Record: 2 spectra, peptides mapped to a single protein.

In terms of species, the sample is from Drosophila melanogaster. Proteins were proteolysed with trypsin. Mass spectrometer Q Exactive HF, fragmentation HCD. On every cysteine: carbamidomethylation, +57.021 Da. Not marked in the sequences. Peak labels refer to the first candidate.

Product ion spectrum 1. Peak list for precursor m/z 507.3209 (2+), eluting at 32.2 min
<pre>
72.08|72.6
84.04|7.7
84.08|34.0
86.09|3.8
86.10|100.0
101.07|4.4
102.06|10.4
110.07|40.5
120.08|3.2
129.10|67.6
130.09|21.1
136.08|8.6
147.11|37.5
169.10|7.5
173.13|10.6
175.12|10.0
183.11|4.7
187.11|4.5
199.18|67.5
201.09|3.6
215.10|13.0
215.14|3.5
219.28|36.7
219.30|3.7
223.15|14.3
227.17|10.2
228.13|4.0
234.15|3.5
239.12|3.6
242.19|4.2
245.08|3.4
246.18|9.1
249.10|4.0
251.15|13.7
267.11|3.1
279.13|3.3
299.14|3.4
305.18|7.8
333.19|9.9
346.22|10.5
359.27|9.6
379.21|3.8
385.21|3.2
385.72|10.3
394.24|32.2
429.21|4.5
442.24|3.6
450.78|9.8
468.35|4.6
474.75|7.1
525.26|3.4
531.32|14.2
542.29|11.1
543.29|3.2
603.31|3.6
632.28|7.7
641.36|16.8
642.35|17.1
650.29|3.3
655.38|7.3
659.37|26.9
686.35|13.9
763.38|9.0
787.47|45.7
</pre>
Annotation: y1 +K (147.11) | y2 +V (246.18) | y3 +I (359.27) | y5 +GD (531.32) | y6 +Q (659.37) | y7 +K (787.47) | y7++ (394.24) | y8++ +I (450.78) | b2 +LI (227.17) | b6 (655.38) | y1-H2O (129.10) | y1-NH3 (130.09) | y6-H2O (641.36) | y7-NH3++ (385.72) | a2 (199.18) | int. IK (242.19) | int. GDIV (385.21) | int. KQGD (429.21) | immonium V (72.08) | immonium Q-NH3 (84.04) | immonium K-NH3 (84.08) | immonium L/I (86.10) | immonium Q (101.07)
Potential peptides:
* LIKQGDIVK, probability 99%

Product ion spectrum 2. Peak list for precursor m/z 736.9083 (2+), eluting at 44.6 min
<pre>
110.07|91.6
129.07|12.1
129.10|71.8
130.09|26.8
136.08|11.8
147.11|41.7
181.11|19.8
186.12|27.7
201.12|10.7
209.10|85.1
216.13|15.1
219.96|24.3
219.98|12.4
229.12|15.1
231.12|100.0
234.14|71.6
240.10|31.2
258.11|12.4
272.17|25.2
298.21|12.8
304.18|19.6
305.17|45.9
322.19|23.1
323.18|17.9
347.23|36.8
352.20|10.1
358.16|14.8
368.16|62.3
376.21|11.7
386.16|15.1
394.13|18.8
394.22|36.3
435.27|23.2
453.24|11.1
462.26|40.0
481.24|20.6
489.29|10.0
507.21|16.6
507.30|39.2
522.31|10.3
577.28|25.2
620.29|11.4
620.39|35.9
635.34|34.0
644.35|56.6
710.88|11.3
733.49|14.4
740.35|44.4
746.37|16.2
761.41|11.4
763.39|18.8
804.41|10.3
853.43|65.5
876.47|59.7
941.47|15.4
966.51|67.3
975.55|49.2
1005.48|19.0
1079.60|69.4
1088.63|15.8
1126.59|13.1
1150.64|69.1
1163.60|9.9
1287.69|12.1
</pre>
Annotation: y1 +K (147.11) | y2 +S (234.14) | y3 +L (347.23) | y4 +D (462.26) | y5 +D (577.28) | y6 +Y (740.35) | y7 +I (853.43) | y8 +I (966.51) | y9 +L (1079.60) | y10 +A (1150.64) | y11 +H (1287.69) | y11++ (644.35) | b2 +GK (186.12) | b3 +H (323.18) | b4 +A (394.22) | b5 +L (507.30) | b6 +I (620.39) | b10 (1126.59) | y1-H2O (129.10) | y1-NH3 (130.09) | y2-H2O (216.13) | b3-H2O (305.17) | b4-H2O (376.21) | b5-H2O (489.29) | int. HA-CO (181.11) | int. LS (201.12) | int. HA (209.10) | int. DL (229.12) | int. ALI (298.21) | int. HAL (322.19) | int. YDD (394.13) | int. HALI (435.27) | int. IYDD (507.21) | immonium H (110.07) | immonium Y (136.08)
Potential peptides:
* GKHALIIYDDLSK, probability 99%
Apparently also in the isolation window: EQQIVIQSSGGLSK (2+, m/z 737.40): b2 (258.11) | b3 (386.16) | y7 (635.34) | y8 (763.39) | y9 (876.47) | y10 (975.55) | y11 (1088.63)

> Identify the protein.
ATP synthase subunit alpha, mitochondrial (blw, P35381).

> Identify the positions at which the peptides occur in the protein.
LIKQGDIVK (123-131), GKHALIIYDDLSK (303-315).

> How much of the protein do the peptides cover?
Covered residues: 22/552 (4%).